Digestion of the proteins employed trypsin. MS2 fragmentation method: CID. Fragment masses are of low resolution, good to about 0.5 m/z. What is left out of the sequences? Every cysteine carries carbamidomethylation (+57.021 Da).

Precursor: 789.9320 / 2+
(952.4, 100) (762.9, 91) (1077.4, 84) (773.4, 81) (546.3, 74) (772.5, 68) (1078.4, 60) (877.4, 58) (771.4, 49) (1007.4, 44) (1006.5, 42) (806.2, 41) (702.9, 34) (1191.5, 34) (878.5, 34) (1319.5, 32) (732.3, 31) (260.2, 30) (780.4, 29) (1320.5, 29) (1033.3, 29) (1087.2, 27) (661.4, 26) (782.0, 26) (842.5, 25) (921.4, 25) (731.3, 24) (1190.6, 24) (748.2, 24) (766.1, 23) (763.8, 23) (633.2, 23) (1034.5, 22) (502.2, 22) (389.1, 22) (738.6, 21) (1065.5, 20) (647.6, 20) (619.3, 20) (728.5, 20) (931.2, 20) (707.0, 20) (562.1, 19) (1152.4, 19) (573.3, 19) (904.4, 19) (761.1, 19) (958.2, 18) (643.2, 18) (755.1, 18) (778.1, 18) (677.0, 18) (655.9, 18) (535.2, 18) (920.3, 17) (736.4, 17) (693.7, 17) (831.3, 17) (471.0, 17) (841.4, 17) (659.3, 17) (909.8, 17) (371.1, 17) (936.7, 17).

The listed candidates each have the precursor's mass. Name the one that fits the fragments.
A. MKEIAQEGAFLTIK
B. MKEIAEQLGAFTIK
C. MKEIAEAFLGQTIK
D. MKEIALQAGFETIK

C (MKEIAEAFLGQTIK). The counts of b and y ions that match are 10 for A, 9 for B, 15 for C and 8 for D.

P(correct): 0.99
What each peak is: [(546.3, "y5"), (659.3, "y6"), (806.2, "y7"), (877.4, "y8"), (1006.5, "y9"), (1077.4, "y10"), (1190.6, "y11"), (389.1, "b3"), (502.2, "b4"), (573.3, "b5"), (773.4, "b7"), (920.3, "b8"), (1033.3, "b9"), (371.1, "b3-H2O"), (260.2, "y2 or b2"), (1319.5, "y12 or b12"), (878.5, "y8 M+1"), (1034.5, "b9 M+1"), (1078.4, "y10 M+1")]